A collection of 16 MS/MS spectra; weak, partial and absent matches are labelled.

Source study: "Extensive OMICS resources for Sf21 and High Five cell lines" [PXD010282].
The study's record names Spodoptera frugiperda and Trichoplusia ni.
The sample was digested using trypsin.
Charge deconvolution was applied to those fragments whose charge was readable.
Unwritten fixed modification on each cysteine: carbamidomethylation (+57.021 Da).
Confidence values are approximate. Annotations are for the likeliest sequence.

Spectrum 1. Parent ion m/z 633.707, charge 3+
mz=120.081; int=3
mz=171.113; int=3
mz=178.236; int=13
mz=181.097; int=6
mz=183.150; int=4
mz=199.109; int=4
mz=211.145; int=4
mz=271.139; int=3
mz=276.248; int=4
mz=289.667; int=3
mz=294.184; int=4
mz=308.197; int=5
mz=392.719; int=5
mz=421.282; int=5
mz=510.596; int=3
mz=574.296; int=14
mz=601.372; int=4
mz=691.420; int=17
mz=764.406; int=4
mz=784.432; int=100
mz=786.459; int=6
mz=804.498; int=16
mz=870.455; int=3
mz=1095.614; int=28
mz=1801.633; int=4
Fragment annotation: 574.296 = y5 | 784.432 = y7 | 392.719 = y7^2 | 1095.614 = y10 | 271.139 = b3 | 691.420 = b7 | 804.498 = b8 | 171.113 = int. IG | 181.097 = int. PT-18 | 183.150 = int. LP-28 | 199.109 = int. PT | 211.145 = int. LP | 308.197 = int. LPP | 421.282 = int. LPPL
Call: QAALPPLLPTIPIGVNER - probable
Modifications: none; Molecular formula: C87H147N23O24; Intensity explained: 81%; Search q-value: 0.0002; Protein match: Heterogeneous nuclear ribonucleoprotein 27C isoform X5 (LOC113503328, A0A7E5WKX8); Organism: Trichoplusia ni; Residues whose order the peaks leave open: Q1-A3, L4-L7, P9-I11, P12-I13, G14-R18

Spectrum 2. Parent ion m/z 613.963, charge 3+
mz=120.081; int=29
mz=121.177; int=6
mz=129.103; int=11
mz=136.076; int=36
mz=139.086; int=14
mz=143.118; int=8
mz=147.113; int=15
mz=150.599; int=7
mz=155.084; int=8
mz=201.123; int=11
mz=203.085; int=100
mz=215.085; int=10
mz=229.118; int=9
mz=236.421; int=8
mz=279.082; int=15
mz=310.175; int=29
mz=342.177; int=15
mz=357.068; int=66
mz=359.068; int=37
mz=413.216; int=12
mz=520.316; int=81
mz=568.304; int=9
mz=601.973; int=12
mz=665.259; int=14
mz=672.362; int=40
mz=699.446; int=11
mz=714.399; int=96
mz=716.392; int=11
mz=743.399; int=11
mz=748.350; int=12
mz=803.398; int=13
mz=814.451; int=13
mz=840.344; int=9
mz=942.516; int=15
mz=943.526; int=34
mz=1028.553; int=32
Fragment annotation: 147.113 = y1 | 310.175 = y2 | 520.316 = y4 | 714.399 = y6 | 1028.553 = y9 | 279.082 = b2 | 665.259 = b6 | 129.103 = y1-18 | 215.085 = b2-64 | 201.123 = int. SI | 229.118 = int. ID | 120.081 = F immonium | 136.076 = Y immonium
Call: M(ox)MTGIDFNSIGHPIYK - uncertain; alternatively MM(ox)TGIDFNSIGHPIYK - uncertain
The site of the modification is ambiguous.
Protein match: Myb-binding protein 1A-like protein (LOC113502868, A0A7E5WJ99); Organism: Trichoplusia ni

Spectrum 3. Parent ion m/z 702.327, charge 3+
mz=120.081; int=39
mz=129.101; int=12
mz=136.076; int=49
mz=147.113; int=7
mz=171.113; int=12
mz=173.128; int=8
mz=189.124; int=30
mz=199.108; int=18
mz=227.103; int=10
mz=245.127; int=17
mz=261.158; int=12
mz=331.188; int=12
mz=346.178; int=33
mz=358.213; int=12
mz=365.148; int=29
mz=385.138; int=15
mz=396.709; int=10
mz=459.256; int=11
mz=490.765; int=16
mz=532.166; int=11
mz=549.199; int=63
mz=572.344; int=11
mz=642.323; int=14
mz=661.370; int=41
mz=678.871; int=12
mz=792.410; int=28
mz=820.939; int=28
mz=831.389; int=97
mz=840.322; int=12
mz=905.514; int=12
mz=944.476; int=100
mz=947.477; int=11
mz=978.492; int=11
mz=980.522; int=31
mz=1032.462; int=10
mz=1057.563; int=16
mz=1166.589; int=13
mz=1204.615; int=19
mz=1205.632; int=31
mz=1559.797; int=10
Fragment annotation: 189.124 = y2 | 980.522 = y9 | 490.765 = y9^2 | 1166.589 = y11 | 549.199 = b5 | 840.322 = b7 | 171.113 = y2-18 | 385.138 = b4-17 | 661.370 = int. PELLHA | 136.076 = Y immonium
Call: QTDGM(ox)YQVDAPELLHAMIG - probable
Modifications: oxidation on M5; Molecular formula: C90H141N23O31S2; Intensity explained: 30%; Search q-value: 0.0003; Protein match: Uncharacterized protein LOC113509034 isoform X3 (LOC113509034, A0A7E5X655); Organism: Trichoplusia ni; Residues whose order the peaks leave open: Q1-M5, Y6-Q7, D9-A10, P11-M17, I18-G19

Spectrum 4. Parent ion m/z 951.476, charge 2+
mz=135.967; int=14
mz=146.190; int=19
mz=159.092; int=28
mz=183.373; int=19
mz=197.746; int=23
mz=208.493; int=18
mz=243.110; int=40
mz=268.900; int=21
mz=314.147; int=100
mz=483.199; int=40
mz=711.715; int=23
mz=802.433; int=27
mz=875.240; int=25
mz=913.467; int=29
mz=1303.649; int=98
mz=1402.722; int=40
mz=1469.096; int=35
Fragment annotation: 802.433 = y7 | 1303.649 = y11 | 1402.722 = y12 | 243.110 = b2 | 314.147 = b3 | 913.467 = y8-17 | 483.199 = b4-17 | 159.092 = W immonium
Call: QNAWVEMLQGVLEEQK - probable
Modifications: none; Molecular formula: C83H132N22O27S; Intensity explained: 67%; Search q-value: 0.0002; Protein match: Cell growth-regulating nucleolar protein (LOC113495297, A0A7E5VN62); Organism: Trichoplusia ni; Residues whose order the peaks leave open: Q1-N2, E6-Q9, G10-K16

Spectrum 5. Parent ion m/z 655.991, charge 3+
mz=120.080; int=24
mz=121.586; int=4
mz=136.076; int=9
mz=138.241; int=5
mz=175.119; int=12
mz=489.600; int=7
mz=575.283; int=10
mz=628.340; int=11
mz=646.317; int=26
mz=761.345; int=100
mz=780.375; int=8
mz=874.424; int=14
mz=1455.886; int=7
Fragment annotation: 175.119 = y1 | 575.283 = y5 | 646.317 = y6 | 761.345 = y7 | 874.424 = y8 | 120.080 = F immonium
Call: AM(ox)EIVLTGNFIDAAEAER - probable
Modifications: oxidation on M2; Molecular formula: C84H136N22O30S; Intensity explained: 78%; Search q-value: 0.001; Protein match: Probable enoyl-CoA hydratase, mitochondrial (LOC113492184, A0A7E5VAL7); Organism: Trichoplusia ni; Residues whose order the peaks leave open: A1-F10, A14-E17

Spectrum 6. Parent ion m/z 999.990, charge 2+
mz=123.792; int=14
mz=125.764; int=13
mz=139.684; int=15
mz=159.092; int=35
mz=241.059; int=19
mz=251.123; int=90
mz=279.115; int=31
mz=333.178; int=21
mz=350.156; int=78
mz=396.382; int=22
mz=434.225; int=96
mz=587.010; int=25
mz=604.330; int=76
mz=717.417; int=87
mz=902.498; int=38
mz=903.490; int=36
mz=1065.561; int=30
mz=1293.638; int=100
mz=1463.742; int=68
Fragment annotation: 333.178 = y3 | 434.225 = y4 | 604.330 = y6 | 717.417 = y7 | 902.498 = y9 | 1065.561 = y10 | 1293.638 = y12 | 1463.742 = y14 | 279.115 = b2 | 350.156 = b3 | 251.123 = a2 | 159.092 = W immonium
Call: MFAWGLNNYGQLGITGEK - secure
Modifications: none; Molecular formula: C91H135N23O26S; Intensity explained: 84%; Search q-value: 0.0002; Protein match: Regulator of chromosome condensation-like (LOC113505125, A0A7E5WT37); Organism: Trichoplusia ni; Residues whose order the peaks leave open: M1-F2, G5-L6, G10-Q11, G13-I14, G16-K18

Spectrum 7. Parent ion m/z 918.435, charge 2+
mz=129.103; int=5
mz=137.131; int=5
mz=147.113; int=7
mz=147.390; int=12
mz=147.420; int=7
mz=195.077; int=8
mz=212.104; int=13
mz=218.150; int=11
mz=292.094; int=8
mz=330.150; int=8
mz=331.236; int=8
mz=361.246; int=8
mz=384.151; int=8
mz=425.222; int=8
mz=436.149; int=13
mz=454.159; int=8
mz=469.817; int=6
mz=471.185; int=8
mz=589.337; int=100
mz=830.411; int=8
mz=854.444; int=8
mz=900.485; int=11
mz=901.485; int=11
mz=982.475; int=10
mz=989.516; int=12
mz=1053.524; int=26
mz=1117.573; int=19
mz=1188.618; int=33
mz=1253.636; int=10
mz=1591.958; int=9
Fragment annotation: 147.113 = y1 | 218.150 = y2 | 331.236 = y3 | 982.475 = y9 | 1053.524 = y10 | 212.104 = b2 | 384.151 = b4 | 471.185 = b5 | 129.103 = y1-18 | 989.516 = y10-64 | 1117.573 = y11-64 | 195.077 = b2-17 | 454.159 = b5-17
Call: NPDGSLAQAAM(ox)M(ox)QSALAK - probable
Modifications: oxidation on M11 and oxidation on M12; Molecular formula: C74H126N22O28S2; Intensity explained: 35%; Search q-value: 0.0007; Protein match: RNA helicase (LOC113504520, A0A7E5WQN6); Organism: Trichoplusia ni; Residues whose order the peaks leave open: N1-P2, D3-G4, L6-Q8, A10-A15

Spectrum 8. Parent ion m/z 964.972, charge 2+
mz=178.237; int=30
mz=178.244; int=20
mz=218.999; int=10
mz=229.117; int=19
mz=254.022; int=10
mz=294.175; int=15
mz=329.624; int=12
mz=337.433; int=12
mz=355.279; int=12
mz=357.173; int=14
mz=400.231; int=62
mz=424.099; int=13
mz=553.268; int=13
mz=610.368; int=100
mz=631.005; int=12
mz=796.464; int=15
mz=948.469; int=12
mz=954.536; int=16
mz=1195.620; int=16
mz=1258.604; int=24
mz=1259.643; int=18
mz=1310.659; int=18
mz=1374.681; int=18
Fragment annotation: 400.231 = y3 | 610.368 = y5 | 796.464 = y7 | 954.536 = y9 | 1259.643 = y12 | 1374.681 = y13 | 229.117 = int. LD
Call: QESPLDGTM(ox)SASVPIPQR - probable
Modifications: oxidation on M9; Molecular formula: C80H133N23O30S; Intensity explained: 50%; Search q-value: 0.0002; Protein match: CREB3 regulatory factor-like (LOC113498297, A0A7E5W0F1); Organism: Trichoplusia ni; Residues whose order the peaks leave open: Q1-L5, G7-M9, S10-A11, S12-V13, P14-I15, P16-R18

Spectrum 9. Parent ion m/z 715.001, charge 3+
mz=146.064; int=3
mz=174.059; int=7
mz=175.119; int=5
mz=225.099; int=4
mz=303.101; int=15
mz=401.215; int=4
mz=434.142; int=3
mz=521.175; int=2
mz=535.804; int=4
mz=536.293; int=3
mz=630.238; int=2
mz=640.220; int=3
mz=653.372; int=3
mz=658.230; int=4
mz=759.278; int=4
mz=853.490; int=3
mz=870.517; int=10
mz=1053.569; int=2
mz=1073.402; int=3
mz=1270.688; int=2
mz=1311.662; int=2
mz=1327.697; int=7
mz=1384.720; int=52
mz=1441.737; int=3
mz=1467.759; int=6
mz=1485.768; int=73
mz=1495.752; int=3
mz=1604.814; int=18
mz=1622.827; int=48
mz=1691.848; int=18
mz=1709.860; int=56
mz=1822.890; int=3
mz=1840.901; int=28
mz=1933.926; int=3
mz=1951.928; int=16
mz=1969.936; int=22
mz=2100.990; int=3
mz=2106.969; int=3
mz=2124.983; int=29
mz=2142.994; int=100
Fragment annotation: 175.119 = y1 | 401.215 = y3 | 870.517 = y7 | 535.804 = y9^2 | 1270.688 = y11 | 1327.697 = y12 | 1384.720 = y13 | 1485.768 = y14 | 1622.827 = y15 | 1709.860 = y16 | 1840.901 = y17 | 1969.936 = y18 | 174.059 = b1 | 303.101 = b2 | 434.142 = b3 | 521.175 = b4 | 658.230 = b5 | 759.278 = b6 | 1073.402 = b10 | 653.372 = y5-17 | 853.490 = y7-17 | 1053.569 = y9-17 | 1467.759 = y14-18 | 1604.814 = y15-18 | 1691.848 = y16-18 | 1822.890 = y17-18 | 1951.928 = y18-18 | 640.220 = b5-18 | 146.064 = a1 | 630.238 = a5 | 2142.994 = precursor | 225.099 = int. SH
Call: (ac)-MEMSHTGGAEAESLLRPER - secure
Modifications: acetylation on the N-terminus; Molecular formula: C87H143N27O32S2; Intensity explained: 92%; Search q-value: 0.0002; Protein match: Equilibrative nucleoside transporter 1-like isoform X1 (LOC113494769, A0A7E5VL69); Organism: Trichoplusia ni; Residues whose order the peaks leave open: A9-E10, A11-E12, S13-R16, P17-E18

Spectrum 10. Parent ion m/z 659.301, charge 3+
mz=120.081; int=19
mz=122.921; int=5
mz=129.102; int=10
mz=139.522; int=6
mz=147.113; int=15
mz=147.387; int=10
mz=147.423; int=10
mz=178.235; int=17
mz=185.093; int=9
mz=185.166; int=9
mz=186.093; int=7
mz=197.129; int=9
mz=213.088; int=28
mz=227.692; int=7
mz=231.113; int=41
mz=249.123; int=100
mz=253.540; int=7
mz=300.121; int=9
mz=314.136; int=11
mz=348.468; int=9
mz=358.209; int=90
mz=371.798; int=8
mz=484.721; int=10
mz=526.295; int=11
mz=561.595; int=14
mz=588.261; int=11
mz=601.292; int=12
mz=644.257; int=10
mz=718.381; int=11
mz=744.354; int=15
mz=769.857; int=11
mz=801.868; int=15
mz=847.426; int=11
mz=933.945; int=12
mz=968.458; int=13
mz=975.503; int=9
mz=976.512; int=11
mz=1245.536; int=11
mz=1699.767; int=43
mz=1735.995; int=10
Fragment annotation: 147.113 = y1 | 358.209 = y3 | 601.292 = y6 | 744.354 = y14^2 | 801.868 = y15^2 | 1699.767 = y16 | 129.102 = y1-18 | 249.123 = a2 | 185.093 = int. PD-28 | 213.088 = int. PD | 314.136 = int. PDT | 120.081 = F immonium
Call: EFPDTLVHSM(ox)AMGADPNK - uncertain; alternatively EFPDTLVHSMAM(ox)GADPNK - uncertain
The site of the modification is ambiguous.
Protein match: oligopeptidase A (LOC113498031, A0A7E5VZF6); Organism: Trichoplusia ni

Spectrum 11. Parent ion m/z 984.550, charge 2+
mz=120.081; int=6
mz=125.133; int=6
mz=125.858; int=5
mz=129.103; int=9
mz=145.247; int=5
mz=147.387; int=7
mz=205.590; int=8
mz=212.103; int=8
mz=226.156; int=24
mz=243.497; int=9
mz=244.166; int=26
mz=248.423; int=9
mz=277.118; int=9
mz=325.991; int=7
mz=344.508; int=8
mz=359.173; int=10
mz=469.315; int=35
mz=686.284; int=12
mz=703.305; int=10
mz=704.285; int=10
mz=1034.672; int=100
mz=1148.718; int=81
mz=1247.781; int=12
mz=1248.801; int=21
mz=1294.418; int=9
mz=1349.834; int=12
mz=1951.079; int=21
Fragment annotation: 244.166 = y2 | 469.315 = y4 | 1034.672 = y9 | 1148.718 = y10 | 1247.781 = y11 | 129.103 = y1-18 | 226.156 = y2-18 | 212.103 = b2-18 | 359.173 = b3-18 | 703.305 = b6-18 | 704.285 = b6-17 | 277.118 = int. FE | 120.081 = F immonium
Call: QTFENTVNPILNKPKPK - probable
Modifications: none; Molecular formula: C89H146N24O26; Intensity explained: 71%; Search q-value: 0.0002; Residues whose order the peaks leave open: Q1-T6, P9-K13, P14-K15, P16-K17

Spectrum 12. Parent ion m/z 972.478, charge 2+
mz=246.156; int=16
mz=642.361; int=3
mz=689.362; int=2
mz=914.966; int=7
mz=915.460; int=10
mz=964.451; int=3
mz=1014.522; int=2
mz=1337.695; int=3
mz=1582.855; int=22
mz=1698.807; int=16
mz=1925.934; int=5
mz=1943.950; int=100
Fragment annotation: 246.156 = y2 | 689.362 = y6 | 915.460 = y8 | 1014.522 = y9 | 642.361 = y11^2 | 1582.855 = y14 | 914.966 = y16^2 | 1698.807 = b15 | 1943.950 = precursor
Call: DMDGLEIRVPETINDAR - probable
Modifications: none; Molecular formula: C80H134N24O30S; Intensity explained: 94%; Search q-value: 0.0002; Protein match: Adrenodoxin-like (LOC113492249, A0A7E5VAX6); Organism: Trichoplusia ni; Residues whose order the peaks leave open: M2-D3, G4-E6, I7-R8, P10-E11, T12-D15, A16-R17

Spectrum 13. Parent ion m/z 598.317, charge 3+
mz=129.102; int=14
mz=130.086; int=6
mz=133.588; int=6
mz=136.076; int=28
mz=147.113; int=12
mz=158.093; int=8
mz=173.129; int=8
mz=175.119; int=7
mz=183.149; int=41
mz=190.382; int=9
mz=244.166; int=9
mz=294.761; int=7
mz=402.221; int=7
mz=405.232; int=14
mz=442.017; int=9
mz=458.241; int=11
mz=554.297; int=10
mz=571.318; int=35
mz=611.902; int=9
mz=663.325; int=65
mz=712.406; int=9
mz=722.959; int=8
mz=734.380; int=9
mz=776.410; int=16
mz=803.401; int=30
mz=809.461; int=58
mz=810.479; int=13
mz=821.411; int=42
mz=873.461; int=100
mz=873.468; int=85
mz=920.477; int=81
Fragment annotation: 175.119 = y1 | 663.325 = y6 | 776.410 = y7 | 873.461 = y8 | 458.241 = b5 | 571.318 = b6 | 734.380 = b7 | 821.411 = b8 | 920.477 = b9 | 158.093 = y1-17 | 712.406 = y7-64 | 809.461 = y8-64 | 554.297 = b6-17 | 803.401 = b8-18 | 136.076 = Y immonium
Call: KSGGQIYSVPIGGM(ox)VQR - secure
Modifications: oxidation on M14; Molecular formula: C77H129N23O24S; Intensity explained: 67%; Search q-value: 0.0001; Protein match: proteasome endopeptidase complex (LOC113492907, A0A7E5VDS5); Organism: Trichoplusia ni; Residues whose order the peaks leave open: K1-Q5, G12-Q16

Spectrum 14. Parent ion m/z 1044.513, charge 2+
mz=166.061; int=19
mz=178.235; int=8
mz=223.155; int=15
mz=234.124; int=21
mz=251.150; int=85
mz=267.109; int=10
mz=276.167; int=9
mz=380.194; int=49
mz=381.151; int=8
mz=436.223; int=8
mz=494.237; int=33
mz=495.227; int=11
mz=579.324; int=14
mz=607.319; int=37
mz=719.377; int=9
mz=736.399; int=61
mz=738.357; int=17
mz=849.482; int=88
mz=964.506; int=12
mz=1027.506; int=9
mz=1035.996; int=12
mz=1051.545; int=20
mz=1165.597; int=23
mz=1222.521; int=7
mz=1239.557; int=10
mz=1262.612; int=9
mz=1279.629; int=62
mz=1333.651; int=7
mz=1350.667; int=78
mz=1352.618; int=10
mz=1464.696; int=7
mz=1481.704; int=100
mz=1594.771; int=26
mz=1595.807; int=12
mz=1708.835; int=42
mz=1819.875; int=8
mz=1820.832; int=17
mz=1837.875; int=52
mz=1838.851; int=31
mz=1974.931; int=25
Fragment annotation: 276.167 = y2 | 736.399 = y6 | 849.482 = y7 | 964.506 = y8 | 1051.545 = y9 | 1165.597 = y10 | 1279.629 = y11 | 1350.667 = y12 | 1481.704 = y13 | 1708.835 = y15 | 1837.875 = y16 | 1974.931 = y17 | 251.150 = b2 | 380.194 = b3 | 494.237 = b4 | 607.319 = b5 | 738.357 = b6 | 1352.618 = b12 | 719.377 = y6-17 | 1262.612 = y11-17 | 1333.651 = y12-17 | 1819.875 = y16-18 | 1820.832 = y16-17 | 1222.521 = b11-17 | 223.155 = a2 | 579.324 = a5 | 1035.996 = precursor-17^2 | 267.109 = int. HE | 381.151 = int. HEN
Call: LHENLMANNSDLPSYLTR - uncertain; alternatively LHENLMANNSDLPSYITR - uncertain
The sequence fits with Ile and with Leu.

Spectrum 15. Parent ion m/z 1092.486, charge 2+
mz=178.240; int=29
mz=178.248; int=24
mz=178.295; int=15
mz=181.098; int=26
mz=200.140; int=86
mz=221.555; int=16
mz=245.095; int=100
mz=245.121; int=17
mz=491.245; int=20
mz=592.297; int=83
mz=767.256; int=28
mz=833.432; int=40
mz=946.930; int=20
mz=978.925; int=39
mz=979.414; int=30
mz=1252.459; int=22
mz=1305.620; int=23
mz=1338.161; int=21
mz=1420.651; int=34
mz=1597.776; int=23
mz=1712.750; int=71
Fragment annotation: 491.245 = y4 | 592.297 = y5 | 833.432 = y7 | 1305.620 = y11 | 1420.651 = y12 | 1712.750 = y14 | 978.925 = y16^2 | 1252.459 = b10 | 946.930 = y16-64^2 | 200.140 = a2 | 245.095 = int. PM(ox) | 767.256 = int. PM(ox)YEDD
Call: NIPM(ox)YEDDEEVQITTENK - probable
Modifications: oxidation on M4; Molecular formula: C91H142N22O38S; Intensity explained: 74%; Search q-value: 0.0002; Protein match: X-ray repair cross-complementing protein 6-like (LOC113494785, A0A7E5VL89); Organism: Trichoplusia ni; Residues whose order the peaks leave open: N1-I2, P3-M4, Y5-E6, D8-E10, Q12-I13, T15-K18

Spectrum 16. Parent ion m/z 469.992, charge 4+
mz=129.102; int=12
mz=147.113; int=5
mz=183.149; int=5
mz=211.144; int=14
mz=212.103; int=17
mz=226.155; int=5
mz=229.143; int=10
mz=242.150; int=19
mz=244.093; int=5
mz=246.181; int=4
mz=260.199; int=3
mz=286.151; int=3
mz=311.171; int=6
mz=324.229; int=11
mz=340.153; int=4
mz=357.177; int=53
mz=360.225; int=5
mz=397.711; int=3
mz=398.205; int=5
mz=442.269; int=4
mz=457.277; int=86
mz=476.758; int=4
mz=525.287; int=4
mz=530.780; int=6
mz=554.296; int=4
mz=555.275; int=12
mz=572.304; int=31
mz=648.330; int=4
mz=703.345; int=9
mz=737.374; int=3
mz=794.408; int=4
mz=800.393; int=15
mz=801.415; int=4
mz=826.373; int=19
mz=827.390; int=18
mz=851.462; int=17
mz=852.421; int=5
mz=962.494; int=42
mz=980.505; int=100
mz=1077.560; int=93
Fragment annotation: 147.113 = y1 | 246.181 = y2 | 360.225 = y3 | 457.277 = y4 | 229.143 = y4^2 | 572.304 = y5 | 703.345 = y6 | 800.393 = y7 | 226.155 = b2 | 555.275 = b5 | 851.462 = b8 | 980.505 = b9 | 1077.560 = b10 | 129.102 = y1-18 | 554.296 = y5-18 | 962.494 = b9-18 | 212.103 = int. PN | 311.171 = int. PNV
Call: KPAEEKPAEPPMDPNVK - secure
Modifications: none; Molecular formula: C82H133N21O27S; Intensity explained: 70%; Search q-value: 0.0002; Protein match: Nucleosome assembly protein 1-like 1 isoform X1 (LOC113499831, A0A7E5W7I0); Organism: Trichoplusia ni; Residues whose order the peaks leave open: K1-P2, A3-E5, K6-A8